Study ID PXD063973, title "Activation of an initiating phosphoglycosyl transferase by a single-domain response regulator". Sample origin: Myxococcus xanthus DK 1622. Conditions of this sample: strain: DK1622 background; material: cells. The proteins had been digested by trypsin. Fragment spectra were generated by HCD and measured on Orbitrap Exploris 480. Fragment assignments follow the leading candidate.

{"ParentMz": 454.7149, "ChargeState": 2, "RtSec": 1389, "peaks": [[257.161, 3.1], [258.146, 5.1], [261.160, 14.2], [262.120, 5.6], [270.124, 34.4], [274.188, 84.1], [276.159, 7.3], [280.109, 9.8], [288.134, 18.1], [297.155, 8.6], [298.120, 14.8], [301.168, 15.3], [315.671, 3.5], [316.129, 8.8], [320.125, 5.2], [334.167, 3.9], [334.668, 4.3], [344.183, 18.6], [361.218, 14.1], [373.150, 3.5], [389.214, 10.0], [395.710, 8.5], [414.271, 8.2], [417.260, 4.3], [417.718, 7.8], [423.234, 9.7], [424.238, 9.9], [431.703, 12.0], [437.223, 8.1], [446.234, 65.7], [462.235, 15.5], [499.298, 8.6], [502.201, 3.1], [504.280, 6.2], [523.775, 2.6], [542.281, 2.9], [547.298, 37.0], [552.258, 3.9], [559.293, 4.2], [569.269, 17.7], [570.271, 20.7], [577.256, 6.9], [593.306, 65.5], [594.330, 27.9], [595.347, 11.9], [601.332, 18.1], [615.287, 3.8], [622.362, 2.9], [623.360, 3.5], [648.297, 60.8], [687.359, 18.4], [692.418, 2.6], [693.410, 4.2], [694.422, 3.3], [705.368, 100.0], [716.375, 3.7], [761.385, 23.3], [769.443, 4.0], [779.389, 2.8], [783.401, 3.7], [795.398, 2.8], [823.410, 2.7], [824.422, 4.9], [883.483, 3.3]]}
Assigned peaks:
274.188 → y2
389.214 → y3
446.234 → y4
593.306 → y5
297.155 → y5(2+)
779.389 → y6
316.129 → b2
257.161 → y2-NH3
298.120 → b2-H2O
502.201 → b4-H2O
288.134 → a2
320.125 → internal FGD
Top hit: EWFGDVR
Confidence in the match: 99%
Mods: none | Monoisotopic mass: 907.4188 Da | Mass error: -3.9 ppm | Neutral mass: 907.415 Da | Stretches of unproven order: V6-R7